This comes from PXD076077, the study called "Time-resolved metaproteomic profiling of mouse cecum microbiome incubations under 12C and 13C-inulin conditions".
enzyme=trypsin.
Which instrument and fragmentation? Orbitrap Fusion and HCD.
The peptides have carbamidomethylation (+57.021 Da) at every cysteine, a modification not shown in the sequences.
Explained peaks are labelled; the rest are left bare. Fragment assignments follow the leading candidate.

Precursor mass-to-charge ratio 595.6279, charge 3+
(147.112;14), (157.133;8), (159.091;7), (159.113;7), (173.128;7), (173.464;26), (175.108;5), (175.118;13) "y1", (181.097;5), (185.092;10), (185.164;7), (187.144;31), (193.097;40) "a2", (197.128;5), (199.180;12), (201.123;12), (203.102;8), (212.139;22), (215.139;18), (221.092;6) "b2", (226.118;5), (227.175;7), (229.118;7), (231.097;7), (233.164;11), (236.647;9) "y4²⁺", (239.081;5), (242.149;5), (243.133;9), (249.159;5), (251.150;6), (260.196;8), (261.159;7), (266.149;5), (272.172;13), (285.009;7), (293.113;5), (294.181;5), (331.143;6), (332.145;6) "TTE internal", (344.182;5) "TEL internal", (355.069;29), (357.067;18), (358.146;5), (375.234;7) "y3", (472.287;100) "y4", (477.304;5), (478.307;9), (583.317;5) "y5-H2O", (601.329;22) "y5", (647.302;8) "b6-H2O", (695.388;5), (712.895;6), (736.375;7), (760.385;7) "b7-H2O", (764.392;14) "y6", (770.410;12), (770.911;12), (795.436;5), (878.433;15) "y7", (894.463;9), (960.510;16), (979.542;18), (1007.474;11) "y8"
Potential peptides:
1. GYTTELLENYEPSLR (confidence 0.99)
PTMs: none; Chemical formula: C79H121N19O28; Monoisotopic mass: 1783.8628 Da; Error: -0.5 ppm; Bond coverage: 8 of 14; Precursor neutral mass: 1783.862 Da